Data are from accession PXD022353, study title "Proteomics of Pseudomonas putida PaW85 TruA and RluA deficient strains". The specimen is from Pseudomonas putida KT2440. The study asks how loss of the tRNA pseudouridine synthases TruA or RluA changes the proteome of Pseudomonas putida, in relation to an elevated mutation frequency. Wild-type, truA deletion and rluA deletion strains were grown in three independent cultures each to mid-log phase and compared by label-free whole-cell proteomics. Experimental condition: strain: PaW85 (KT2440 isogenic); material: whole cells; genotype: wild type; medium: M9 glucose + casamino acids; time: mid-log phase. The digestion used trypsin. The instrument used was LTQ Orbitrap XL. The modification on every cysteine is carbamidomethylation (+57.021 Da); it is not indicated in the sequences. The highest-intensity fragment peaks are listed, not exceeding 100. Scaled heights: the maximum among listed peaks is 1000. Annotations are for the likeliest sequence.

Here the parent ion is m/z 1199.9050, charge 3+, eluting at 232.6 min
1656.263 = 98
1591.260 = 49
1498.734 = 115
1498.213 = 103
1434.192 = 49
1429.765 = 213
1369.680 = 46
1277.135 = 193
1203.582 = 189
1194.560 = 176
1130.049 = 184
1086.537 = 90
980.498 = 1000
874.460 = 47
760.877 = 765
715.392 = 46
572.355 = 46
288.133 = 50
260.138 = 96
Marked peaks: 572.36 (y4), 760.88 (y12++), 874.46 (y14++ +KV), 980.50 (y16++ +PD), 1086.54 (y18++ +PD), 1130.05 (y19++ +S), 1203.58 (y20++ +F), 1277.14 (y21++ +F), 1498.21 (y25++), 1591.26 (y27++ +SV), 288.13 (b2 +TW), 260.14 (a2)
Proposed peptide: TWESVEQNAFFSPDPDKVPELEAYMDQLRR
Confidence: 0.90
Other possibilities: none found
Formula: C160H237N41O52S
Calculated mass: 3596.6882 Da
Mass error: +1.4 ppm
Share of listed intensity explained: 79%
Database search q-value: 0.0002
Protein: Chorismate synthase (aroC, Q88LU7)
Protein positions: 168-197
Measured neutral mass: 3596.693 Da
Order not fixed by the main ion series: T1-W2, S4-V5, E6-A9, P13-D14, P15-D16, K17-V18, P19-D26, Q27-R30